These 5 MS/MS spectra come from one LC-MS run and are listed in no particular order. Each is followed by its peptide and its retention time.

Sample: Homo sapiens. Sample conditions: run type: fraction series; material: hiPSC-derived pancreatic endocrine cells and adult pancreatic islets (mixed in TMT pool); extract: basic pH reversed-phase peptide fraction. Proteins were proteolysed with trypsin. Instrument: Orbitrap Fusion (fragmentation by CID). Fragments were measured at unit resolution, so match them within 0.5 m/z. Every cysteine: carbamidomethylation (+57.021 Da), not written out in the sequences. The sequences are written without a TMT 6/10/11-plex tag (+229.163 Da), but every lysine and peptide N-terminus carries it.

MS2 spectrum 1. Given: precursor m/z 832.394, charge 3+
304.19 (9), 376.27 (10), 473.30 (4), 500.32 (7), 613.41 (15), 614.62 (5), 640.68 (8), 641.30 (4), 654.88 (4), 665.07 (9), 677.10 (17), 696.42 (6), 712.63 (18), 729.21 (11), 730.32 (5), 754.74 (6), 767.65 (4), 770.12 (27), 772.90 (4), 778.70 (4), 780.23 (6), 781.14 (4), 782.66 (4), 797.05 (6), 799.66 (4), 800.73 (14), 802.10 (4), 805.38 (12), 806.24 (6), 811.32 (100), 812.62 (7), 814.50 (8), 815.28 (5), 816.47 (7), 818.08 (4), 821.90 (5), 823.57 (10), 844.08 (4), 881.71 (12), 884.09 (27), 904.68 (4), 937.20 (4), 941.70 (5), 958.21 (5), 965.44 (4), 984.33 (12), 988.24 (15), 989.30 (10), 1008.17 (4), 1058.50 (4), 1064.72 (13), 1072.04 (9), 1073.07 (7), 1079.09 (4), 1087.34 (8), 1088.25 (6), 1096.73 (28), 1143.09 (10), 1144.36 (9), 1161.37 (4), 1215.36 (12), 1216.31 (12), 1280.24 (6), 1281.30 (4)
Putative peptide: AAQLPYDVQHADIDYM[Oxidation]DER (prob. 99%)
Matched peaks:
640.68,y10++
677.10,b10++
712.63,b11++
729.21,y5
730.32,y5 isotope
770.12,b12++
844.08,y6
884.09,b14++ or y14-H2O++
941.70,y15++
965.44,b15++
988.24,b7
989.30,b7 isotope
1072.04,y8
1073.07,y8 isotope
1087.34,b8
1088.25,b8 isotope
1096.73,b17++
1143.09,y9
1215.36,b9
1280.24,y10
1281.30,y10 isotope
tR = 79.8 min

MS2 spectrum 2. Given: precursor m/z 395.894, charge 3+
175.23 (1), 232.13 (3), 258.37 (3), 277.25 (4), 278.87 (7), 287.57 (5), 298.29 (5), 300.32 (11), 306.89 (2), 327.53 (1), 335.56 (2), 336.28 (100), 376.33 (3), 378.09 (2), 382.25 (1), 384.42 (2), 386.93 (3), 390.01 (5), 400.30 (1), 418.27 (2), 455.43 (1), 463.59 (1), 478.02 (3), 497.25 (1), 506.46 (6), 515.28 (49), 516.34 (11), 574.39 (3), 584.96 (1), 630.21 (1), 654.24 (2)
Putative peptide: GLRDPWGR (prob. 99%)
Matched peaks:
232.13,y2
258.37,y4++
278.87,b3++
336.28,b4++
418.27,y3
478.02,b6++
506.46,b7++
515.28,y4
516.34,y4 isotope
tR = 28.9 min

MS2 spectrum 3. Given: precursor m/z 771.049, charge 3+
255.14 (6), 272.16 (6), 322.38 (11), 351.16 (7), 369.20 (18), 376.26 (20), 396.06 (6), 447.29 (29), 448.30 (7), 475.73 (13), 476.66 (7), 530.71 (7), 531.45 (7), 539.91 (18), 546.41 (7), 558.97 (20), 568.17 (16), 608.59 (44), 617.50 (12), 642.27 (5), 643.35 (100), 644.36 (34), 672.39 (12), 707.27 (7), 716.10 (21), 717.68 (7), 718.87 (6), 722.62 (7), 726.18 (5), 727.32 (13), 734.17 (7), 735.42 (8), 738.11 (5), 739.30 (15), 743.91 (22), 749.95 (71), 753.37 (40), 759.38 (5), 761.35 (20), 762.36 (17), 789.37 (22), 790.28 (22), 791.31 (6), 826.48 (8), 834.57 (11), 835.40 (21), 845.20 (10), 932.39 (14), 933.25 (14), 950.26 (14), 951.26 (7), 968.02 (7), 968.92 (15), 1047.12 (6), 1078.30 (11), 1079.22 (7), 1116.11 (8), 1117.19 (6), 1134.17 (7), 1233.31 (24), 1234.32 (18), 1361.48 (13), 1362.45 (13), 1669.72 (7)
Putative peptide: TEQQESDSVQCM[Oxidation]PVAK (prob. 99%)
Matched peaks:
322.38,y4++
376.26,y1
447.29,y2
448.30,y2 isotope
475.73,y6++
539.91,y7++
546.41,y3
558.97,b8-H2O++
568.17,b8++
608.59,b9-H2O++
617.50,b9++
643.35,y4
644.36,y4 isotope
672.39,b10-H2O++
716.10,b4
761.35,b11++
789.37,y12-H2O++
790.28,y5
791.31,y5 isotope
834.57,b12++
845.20,b5
932.39,b6 or y6-H2O
933.25,b14++ or y6-NH3
950.26,y6
951.26,y6 isotope
968.92,b15++
1078.30,y7
1079.22,y7 isotope
1233.31,b9
1234.32,b9 isotope
1361.48,b10
1362.45,b10 isotope
tR = 24.9 min

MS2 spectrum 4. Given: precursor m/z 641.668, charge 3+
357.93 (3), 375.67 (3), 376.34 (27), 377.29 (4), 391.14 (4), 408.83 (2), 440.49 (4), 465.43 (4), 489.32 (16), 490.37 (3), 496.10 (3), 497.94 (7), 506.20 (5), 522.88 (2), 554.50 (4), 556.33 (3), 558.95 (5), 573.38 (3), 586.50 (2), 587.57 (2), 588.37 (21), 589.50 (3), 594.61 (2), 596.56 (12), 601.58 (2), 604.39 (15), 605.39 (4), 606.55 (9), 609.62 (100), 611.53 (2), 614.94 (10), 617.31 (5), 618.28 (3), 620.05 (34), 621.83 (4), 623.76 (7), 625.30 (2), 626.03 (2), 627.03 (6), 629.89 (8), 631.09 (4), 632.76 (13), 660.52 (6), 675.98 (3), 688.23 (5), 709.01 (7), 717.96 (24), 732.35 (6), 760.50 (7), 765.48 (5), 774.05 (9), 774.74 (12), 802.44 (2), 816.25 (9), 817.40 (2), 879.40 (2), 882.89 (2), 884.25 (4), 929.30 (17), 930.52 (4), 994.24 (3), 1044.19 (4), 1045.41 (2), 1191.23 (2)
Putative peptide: QNSEQIDM[Oxidation]QDIK (prob. 99%)
Matched peaks:
376.34,y1
377.29,y1 isotope
489.32,y2
490.37,y2 isotope
497.94,y6++
522.88,b7++
554.50,y7++
596.56,b8++
604.39,y3
605.39,y3 isotope
609.62,y8-H2O++ or y8-NH3++
688.23,b4
717.96,b10++
732.35,y4
816.25,b5
817.40,b5 isotope
879.40,y5
929.30,b6
tR = 28.8 min

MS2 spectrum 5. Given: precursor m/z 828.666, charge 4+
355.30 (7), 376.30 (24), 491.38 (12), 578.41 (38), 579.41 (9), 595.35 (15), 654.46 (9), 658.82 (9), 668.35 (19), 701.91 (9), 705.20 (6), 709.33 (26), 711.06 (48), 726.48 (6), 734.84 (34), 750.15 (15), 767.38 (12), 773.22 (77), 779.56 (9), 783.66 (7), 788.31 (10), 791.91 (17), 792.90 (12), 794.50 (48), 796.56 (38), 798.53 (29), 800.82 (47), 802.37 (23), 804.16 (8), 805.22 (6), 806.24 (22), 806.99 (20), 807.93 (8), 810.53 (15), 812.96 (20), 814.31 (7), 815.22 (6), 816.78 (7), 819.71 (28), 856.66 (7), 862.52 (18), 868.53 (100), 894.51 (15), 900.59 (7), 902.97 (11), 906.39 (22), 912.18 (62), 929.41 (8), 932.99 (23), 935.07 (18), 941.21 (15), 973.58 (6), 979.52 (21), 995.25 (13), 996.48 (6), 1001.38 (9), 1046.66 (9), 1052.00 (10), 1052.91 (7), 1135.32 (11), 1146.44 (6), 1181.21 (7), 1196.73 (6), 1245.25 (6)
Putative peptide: LHDNPLTDENKEHEADTANMSDK (prob. 99%)
Matched peaks:
376.30,y1
491.38,y2
578.41,y3
579.41,y3 isotope
595.35,b3
709.33,y4 or b4
711.06,b14+++
726.48,y15+++
734.84,b15+++
773.22,b16+++
788.31,b5-H2O
798.53,y17+++
806.24,b5 or y5-NH3
894.51,y6
912.18,b20+++
932.99,b12++
941.21,b21+++
995.25,y7
1001.38,b13++
1146.44,y16++
tR = 48.9 min